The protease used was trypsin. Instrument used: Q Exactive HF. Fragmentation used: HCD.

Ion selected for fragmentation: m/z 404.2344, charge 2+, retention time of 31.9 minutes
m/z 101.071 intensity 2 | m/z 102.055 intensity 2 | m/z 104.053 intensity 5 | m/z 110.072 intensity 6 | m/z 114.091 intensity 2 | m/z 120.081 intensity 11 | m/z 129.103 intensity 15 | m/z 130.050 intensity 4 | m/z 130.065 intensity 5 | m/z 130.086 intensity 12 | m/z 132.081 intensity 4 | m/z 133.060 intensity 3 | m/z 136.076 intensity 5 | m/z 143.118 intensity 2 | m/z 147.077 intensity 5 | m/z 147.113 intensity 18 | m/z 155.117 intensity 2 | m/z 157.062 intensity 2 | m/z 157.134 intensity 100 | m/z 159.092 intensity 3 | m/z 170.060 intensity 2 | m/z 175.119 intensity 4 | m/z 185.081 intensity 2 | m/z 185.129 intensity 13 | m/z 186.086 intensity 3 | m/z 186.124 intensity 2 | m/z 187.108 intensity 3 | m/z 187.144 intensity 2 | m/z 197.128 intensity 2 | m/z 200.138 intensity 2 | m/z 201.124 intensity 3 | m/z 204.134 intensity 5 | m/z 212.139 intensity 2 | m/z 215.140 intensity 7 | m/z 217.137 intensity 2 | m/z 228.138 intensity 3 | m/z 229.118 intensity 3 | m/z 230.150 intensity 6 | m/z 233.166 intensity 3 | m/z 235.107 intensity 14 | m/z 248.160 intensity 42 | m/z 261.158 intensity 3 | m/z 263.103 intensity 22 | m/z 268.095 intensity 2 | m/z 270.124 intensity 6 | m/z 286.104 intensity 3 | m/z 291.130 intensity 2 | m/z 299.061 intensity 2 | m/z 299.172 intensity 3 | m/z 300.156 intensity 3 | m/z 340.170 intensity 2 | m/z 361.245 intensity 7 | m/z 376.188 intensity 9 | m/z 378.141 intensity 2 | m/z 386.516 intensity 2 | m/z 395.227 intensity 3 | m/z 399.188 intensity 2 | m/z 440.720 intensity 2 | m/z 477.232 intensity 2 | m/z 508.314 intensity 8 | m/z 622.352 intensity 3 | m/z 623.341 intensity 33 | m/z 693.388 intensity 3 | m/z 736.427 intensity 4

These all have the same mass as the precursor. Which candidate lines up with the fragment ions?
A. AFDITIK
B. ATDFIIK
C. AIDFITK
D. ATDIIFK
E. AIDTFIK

Answer: C

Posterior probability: 99%
Matched peaks: y1 = 147.11, y2 = 248.16, y3 = 361.25, y4 = 508.31, y5 = 623.34, y6 = 736.43, b2 = 185.13, b3 = 300.16, y1-18 = 129.10, y1-17 = 130.09, y2-18 = 230.15, a2 = 157.13, parent-18^2 = 395.23, internal IT-28 = 187.14, internal IT-18 = 197.13, internal ID-28 = 201.12, internal IT = 215.14, internal ID = 229.12, internal FI-28 = 233.17, internal DF-28 = 235.11, internal FI = 261.16, internal DF = 263.10, internal IDF = 376.19, internal DFIT = 477.23, immonium F = 120.08